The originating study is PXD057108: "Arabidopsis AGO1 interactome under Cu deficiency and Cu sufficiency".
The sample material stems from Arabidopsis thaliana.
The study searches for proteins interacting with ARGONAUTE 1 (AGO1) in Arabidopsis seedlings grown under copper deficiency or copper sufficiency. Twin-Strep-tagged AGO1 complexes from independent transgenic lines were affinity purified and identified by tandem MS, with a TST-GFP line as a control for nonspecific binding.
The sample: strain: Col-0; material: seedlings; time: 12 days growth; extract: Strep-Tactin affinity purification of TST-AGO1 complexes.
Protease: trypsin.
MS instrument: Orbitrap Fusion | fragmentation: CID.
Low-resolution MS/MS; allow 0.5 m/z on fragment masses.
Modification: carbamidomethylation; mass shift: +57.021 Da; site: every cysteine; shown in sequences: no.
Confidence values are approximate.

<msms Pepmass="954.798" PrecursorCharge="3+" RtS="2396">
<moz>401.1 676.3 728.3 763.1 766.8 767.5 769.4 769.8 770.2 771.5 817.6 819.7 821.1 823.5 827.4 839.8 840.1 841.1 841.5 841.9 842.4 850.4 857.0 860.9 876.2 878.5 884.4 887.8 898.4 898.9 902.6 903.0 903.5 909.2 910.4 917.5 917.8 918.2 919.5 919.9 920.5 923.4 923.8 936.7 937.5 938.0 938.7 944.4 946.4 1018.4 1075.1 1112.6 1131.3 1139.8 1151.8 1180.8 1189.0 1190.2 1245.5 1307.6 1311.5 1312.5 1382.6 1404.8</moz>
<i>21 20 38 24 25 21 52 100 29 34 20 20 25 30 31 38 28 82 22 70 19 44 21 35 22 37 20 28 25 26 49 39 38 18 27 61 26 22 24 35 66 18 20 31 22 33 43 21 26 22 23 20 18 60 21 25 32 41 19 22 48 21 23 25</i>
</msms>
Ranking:
1) KLDEVELNGNIVDDSNQTSDSSQAKR: secure, 99%
Modifications: none; Theoretical neutral mass: 2861.3639 Da; Explained intensity: 23%; Backbone bonds with an ion: 9 of 25; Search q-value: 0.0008
What each peak is:
769.8	y14++
1139.8	y21++
1311.5	y24++
878.5	y8 or b16++
1189.0	y22++
827.4	b7
1075.1	y20++
1307.6	b12-NH3
876.2	y16++
1018.4	y19++
819.7	y15++
676.3	y6
1112.6	b10
923.4	b8-H2O